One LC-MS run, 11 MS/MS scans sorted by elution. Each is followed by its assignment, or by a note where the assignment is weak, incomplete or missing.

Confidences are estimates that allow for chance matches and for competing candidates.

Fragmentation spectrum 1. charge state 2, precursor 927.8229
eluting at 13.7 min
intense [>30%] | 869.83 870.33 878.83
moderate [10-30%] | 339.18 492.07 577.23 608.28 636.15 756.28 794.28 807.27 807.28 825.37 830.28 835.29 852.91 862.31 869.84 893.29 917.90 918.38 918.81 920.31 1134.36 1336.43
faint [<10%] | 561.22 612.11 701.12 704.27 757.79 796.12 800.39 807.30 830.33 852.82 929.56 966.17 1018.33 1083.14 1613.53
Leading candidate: NQGGYGGSSSSS[Phospho]SYGS[Phospho]GR (20%) or NQGGYGGSSSSS[Phospho]S[Phospho]YGSGR (15%) or NQGGYGGSSSS[Phospho]SSYGS[Phospho]GR (10%) or NQGGYGGSSSS[Phospho]SS[Phospho]YGSGR (10%) or none of these (45%)
Assigned peaks for the leading candidate: b6 = 577.23 | y6-H3PO4 = 608.28 | b8-NH3 = 704.27 | y16-H3PO4++ = 757.79 | y8-H3PO4 = 862.31 | precursor-H3PO4++ = 878.83 | precursor-H2O++ = 918.81 | y10 = 1134.36

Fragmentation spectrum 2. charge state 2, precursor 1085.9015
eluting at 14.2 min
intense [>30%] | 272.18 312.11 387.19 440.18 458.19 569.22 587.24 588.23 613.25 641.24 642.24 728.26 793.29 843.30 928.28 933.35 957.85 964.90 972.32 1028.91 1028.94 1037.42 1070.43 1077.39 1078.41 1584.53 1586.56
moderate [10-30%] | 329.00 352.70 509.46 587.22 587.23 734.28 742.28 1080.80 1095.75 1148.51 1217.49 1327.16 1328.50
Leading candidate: EQEAEPEEQEEDSSS[Phospho]DPR (50%) or EQEAEPEEQEEDS[Phospho]SSDPR (25%) or EQEAEPEEQEEDSS[Phospho]SDPR (15%)
Species: Homo sapiens
Assigned peaks for the leading candidate: y3 = 387.19 | b4-H2O = 440.18 | b4 = 458.19 | b5-H2O = 569.22 | b5 = 587.23 | int(PEEQE) = 613.25 | y5 = 641.24 | y6 = 728.26 | int(PEEQEE) = 742.28 | y7 = 843.30 | y8 = 972.32 | b9 = 1070.43 | precursor-NH3++ = 1077.39 | b11 = 1328.50

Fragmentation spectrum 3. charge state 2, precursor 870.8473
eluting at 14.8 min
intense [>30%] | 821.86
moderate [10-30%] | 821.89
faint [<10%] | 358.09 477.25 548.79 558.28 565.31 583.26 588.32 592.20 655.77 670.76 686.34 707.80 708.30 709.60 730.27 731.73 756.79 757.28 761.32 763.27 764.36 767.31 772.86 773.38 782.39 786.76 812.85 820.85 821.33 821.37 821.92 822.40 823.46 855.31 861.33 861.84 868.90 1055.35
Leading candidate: LDSDRVSS[Phospho]ASS[Phospho]TAER (30%) or LDSDRVSS[Phospho]AS[Phospho]STAER (25%) or LDSDRVSS[Phospho]ASST[Phospho]AER (15%) or LDSDRVSSAS[Phospho]S[Phospho]TAER (5%) or none of these (25%)
Assigned peaks for the leading candidate: y11++ = 655.77 | b6 = 686.34 | y13-H3PO4++ = 707.80 | y13-H3PO4++ isotope = 708.30 | y6 = 730.27 | y13++ = 756.79 | b7 = 773.38 | precursor-H3PO4++ = 821.86 | precursor-H2O++ = 861.84 | y9 = 1055.35

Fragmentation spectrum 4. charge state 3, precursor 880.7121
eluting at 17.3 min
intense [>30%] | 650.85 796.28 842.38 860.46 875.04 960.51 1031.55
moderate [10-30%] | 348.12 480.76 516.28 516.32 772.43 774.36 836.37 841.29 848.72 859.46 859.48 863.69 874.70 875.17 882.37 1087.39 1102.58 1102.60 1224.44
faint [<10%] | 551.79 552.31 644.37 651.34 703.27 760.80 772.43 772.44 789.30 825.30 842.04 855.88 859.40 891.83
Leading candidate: M[Oxidation]AEESSSSSSSSS[Phospho]PTAATSQQQQLK (25%) or M[Oxidation]AEESSSSSSSS[Phospho]SPTAATSQQQQLK (15%) or M[Oxidation]AEESSSSSSS[Phospho]SSPTAATSQQQQLK (10%) or M[Oxidation]AEESSSSSS[Phospho]SSSPTAATSQQQQLK (10%) or none of these (40%)
Assigned peaks for the leading candidate: b3 = 348.12 | y8++ = 480.76 | y9++ = 516.28 | y4 = 516.32 | y10++ = 551.79 | y5 = 644.37 | y12++ = 650.85 | y6 = 772.43 | b8 = 825.30 | y16-H2O++ = 855.88 | y7 = 859.46 | precursor-H2O+++ = 874.70 | precursor-NH3+++ = 875.04 | y8 = 960.51 | y9 = 1031.55 | y10 = 1102.58

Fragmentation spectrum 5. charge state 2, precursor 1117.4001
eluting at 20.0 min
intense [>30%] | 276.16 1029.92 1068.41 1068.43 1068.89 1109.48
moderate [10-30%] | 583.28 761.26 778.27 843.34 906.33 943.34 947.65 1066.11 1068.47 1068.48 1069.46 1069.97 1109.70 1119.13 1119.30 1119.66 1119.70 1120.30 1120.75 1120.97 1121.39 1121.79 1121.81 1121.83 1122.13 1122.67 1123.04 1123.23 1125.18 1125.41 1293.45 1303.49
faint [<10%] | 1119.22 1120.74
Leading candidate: [Gln->pyro-Glu]-QVTRDY[Phospho]DEEEQGY[Phospho]DSEK (85%) or none of these (15%)
Explained intensity: 25%
Backbone bonds with an ion: 5 of 16
Species: Homo sapiens
Stretches of unproven order: Q1-D5, Y6-D7, G12-S15, E16-K17
Assigned peaks: y2 = 276.16 | b5 = 583.28 | y6 = 778.27 | y7 = 906.33 | precursor-H3PO4++ = 1068.41 | y10 = 1293.45

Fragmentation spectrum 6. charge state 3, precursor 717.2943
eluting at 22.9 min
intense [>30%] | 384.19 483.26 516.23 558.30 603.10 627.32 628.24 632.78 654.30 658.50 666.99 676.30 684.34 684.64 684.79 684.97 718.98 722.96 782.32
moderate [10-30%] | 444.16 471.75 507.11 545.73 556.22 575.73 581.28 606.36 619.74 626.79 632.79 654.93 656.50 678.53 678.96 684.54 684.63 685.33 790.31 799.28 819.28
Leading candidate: S[Phospho]C[Carbamidomethyl]SIDRSPGAGSLGS[Phospho]PASQR (70%) or SC[Carbamidomethyl]S[Phospho]IDRSPGAGSLGS[Phospho]PASQR (15%) or none of these (15%)
Species: Homo sapiens
Assigned peaks for the leading candidate: b10++ = 556.22 | y5 = 558.30 | b11-H2O++ = 575.73 | y6-H3PO4 = 627.32 | b12++ = 628.24 | y13++ = 632.78 | y14++ = 676.30 | y7-H3PO4 = 684.34 | precursor-H3PO4+++ = 684.63 | b13++ = 684.79 | y7 = 782.32 | b6 = 799.28

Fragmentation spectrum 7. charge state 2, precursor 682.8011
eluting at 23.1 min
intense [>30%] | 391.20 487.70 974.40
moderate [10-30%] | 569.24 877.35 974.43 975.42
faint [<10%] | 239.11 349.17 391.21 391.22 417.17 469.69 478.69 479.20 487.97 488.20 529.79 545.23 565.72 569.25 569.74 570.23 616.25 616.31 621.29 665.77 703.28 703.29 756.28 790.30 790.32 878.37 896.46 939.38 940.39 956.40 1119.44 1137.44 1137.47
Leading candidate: NLYPSSSPY[Phospho]TR (99%)
Explained intensity: 70%
Backbone bonds with an ion: 6 of 10
Species: Homo sapiens
Stretches of unproven order: N1-L2, P8-R11
Assigned peaks: b3 = 391.20 | y8-H2O++ = 478.69 | y8-NH3++ = 479.20 | y8++ = 487.70 | y9++ = 569.24 | y4 = 616.25 | y5 = 703.28 | y6 = 790.32 | y7 = 877.35 | y8-H2O = 956.40 | y8 = 974.40 | y9-H2O = 1119.44 | y9 = 1137.47

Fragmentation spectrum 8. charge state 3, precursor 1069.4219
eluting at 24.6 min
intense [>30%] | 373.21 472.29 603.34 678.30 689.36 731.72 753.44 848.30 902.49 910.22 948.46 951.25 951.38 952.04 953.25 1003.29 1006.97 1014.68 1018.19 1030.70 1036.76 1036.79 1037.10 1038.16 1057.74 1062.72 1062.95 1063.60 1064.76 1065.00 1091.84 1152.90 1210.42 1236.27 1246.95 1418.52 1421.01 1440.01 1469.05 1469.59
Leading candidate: unknown

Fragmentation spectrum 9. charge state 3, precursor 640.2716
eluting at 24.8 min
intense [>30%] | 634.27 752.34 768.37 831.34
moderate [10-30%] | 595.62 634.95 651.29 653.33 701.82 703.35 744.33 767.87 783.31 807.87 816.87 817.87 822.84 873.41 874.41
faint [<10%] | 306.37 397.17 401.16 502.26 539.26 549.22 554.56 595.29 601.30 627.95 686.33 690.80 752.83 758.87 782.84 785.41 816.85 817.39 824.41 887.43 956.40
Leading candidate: EKPSQGIY[Phospho]MVY[Phospho]C[Carbamidomethyl]RK (55%) or none of these (45%)
Assigned peaks: b9-NH3++ = 549.22 | y12+++ = 554.56 | precursor-H2O+++ = 634.27 | y12++ = 831.34

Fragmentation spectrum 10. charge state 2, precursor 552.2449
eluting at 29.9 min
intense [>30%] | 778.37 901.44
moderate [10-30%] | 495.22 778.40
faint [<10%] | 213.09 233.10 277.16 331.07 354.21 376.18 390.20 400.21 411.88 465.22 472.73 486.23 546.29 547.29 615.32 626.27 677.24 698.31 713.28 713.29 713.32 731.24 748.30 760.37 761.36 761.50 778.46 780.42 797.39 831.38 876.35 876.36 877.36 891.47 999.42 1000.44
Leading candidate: NIYS[Phospho]EELR (99%)
Explained intensity: 45%
Backbone bonds with an ion: 4 of 7
Species: Homo sapiens
Stretches of unproven order: E5-R8
Assigned peaks: int(IY) = 277.16 | int(YS[Phospho]) = 331.07 | y3-NH3 = 400.21 | y7++ = 495.22 | y4 = 546.29 | y5-H3PO4 = 615.32 | y5 = 713.28 | y6-H3PO4 = 778.37 | b7-H3PO4 = 831.38 | y6 = 876.35 | y7-H3PO4 = 891.47

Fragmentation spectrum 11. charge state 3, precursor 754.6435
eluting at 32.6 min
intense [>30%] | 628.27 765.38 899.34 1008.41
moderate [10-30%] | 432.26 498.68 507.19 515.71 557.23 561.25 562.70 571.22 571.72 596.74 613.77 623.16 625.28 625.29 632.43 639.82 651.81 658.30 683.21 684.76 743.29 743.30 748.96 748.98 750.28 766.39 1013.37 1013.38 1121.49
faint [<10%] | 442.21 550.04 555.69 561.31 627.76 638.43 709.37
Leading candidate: GNHETDNMNQIY[Phospho]GFEGEVK (90%)
Explained intensity: 52%
Backbone bonds with an ion: 5 of 18
Species: Homo sapiens
Stretches of unproven order: G1-M8, G13-K19
Assigned peaks: b9-NH3++ = 498.68 | b9++ = 507.19 | y9++ = 561.25 | b10-NH3++ = 562.70 | b10++ = 571.22 | b10++ isotope = 571.72 | y10++ = 625.28 | b11++ = 627.76 | precursor-NH3+++ = 748.96 | b7-H2O = 750.28 | y7 = 765.38 | b8 = 899.34 | y8 = 1008.41 | b9 = 1013.37 | y9 = 1121.49

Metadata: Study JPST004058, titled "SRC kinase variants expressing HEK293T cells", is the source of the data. Sample: Homo sapiens. HEK293T cells expressing GFP-fused SRC kinase domain variants were compared with GFP-only control cells. Phosphopeptides were enriched and analysed by phosphoproteomics to study the effects of the variants. Sample conditions: strain: HEK293T; material: cell lysate; extract: TiO2 phosphopeptide enrichment. Proteins were proteolysed with trypsin.